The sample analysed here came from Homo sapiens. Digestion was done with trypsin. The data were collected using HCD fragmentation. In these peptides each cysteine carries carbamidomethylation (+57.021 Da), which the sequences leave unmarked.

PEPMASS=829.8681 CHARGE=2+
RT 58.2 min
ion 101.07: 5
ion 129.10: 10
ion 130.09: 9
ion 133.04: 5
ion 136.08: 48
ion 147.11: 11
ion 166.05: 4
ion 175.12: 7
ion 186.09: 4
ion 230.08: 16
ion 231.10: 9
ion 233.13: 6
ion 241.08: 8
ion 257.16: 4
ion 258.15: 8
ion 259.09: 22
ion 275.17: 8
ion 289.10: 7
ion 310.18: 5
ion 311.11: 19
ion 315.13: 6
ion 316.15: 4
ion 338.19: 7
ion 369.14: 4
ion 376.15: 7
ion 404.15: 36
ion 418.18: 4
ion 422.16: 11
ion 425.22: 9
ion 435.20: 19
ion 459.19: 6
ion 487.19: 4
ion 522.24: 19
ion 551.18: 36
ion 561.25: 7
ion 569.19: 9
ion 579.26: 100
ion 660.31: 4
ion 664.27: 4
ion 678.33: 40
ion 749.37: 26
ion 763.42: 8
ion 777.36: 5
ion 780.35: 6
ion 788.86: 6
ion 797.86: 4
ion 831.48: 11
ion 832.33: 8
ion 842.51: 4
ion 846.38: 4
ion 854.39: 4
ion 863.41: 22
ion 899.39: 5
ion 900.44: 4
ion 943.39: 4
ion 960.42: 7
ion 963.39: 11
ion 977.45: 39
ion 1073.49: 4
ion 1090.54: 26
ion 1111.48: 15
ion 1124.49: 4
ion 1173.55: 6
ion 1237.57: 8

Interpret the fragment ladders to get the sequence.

A precursor at m/z 829.8681 with charge 2+ means a neutral mass of 1657.722 Da.

y series (read from the C-terminus; start 19.018, water plus a proton):
y1 147.11: +128.09 = K
y2 275.17: +128.06 = Q
y3 435.20: +160.03 = C(+57.02)
y4 522.24: +87.04 = S
y5 579.26: +57.02 = G
y6 678.33: +99.07 = V
y7 749.37: +71.04 = A
y8 863.41: +114.04 = N
y9 977.45: +114.04 = N
y10 1090.54: +113.09 = L/I
y11 1237.57: +147.03 = M(+15.99)
From: last y ion; to: whole peptide (MH+); difference: 421.16 = an unassigned stretch

Start at 1.007 (a proton) and follow the b series from the N-terminus:
b2 259.09: +258.08 = tentatively E + E
b3 422.16: +163.07 = Y
b4 569.19: +147.03 = M(+15.99)

So far the sequence reads (258.08 Da)YM(ox)LNNAVGSCQK, with masses in place of the unread parts. Each L may be isoleucine.

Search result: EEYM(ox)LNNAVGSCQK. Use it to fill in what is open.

EE weighs 258.085, for the gap of 258.08.
Its calculated mass is 1657.708 Da, and the precursor gives 1657.722.

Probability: 0.99
Annotated peaks:
mz,ion
101.07,Imm-Q
129.10,y1-18
130.09,y1-17
133.04,Imm-C(cam)
136.08,Imm-Y
147.11,y1
186.09,int(NA)
231.10,a2
241.08,b2-18
257.16,y2-18
258.15,y2-17
259.09,b2
275.17,y2
289.10,int(CQ)
311.11,int(YM(ox))
404.15,b3-18
418.18,y3-17
422.16,b3
435.20,y3
522.24,y4
551.18,b4-18
561.25,y5-18
569.19,b4
579.26,y5
660.31,y6-18
664.27,b5-18
678.33,y6
749.37,y7
846.38,y8-17
863.41,y8
960.42,y9-17
963.39,b8-18
977.45,y9
1090.54,y10
1237.57,y11